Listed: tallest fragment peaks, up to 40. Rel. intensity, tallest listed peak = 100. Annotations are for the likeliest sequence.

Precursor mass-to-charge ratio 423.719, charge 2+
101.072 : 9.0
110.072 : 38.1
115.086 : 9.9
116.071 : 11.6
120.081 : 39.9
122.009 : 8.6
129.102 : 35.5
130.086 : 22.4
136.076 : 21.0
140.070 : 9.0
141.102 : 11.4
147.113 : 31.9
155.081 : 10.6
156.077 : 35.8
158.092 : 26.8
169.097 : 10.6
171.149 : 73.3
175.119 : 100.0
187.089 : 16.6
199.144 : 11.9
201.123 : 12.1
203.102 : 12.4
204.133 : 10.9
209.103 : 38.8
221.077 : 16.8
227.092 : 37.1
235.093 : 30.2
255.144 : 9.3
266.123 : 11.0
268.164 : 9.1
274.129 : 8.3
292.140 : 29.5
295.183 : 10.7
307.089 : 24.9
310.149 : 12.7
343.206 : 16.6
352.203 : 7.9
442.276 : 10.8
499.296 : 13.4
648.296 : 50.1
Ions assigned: y1 (175.119) | a2 (171.149) | y6 (648.296) | y1-NH3 (158.092) | y5 (499.296) | b2 (199.144) | y4 (442.276) | int PGL (268.164)
Top candidate: VVC(mmts)GPGLR (98%)
PTMs: methylthio (MMTS) blocking on C3; Formula: C35H63N11O9S2; Calculated monoisotopic mass: 845.4252 Da; Backbone bonds with an ion: 4 of 7; Organism: Homo sapiens; Neutral mass: 845.423 Da; Order not shown by the fragments: P5-L7

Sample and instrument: This sample is of Homo sapiens origin. The sample: strain: HEK293T; material: whole-cell lysate; extract: none (whole-cell digest); pool: Control-PEROXO and HA-PEROXO cells combined, high pH fractionated. Digestion was done with trypsin. For these measurements the instrument was Q Exactive HF-X.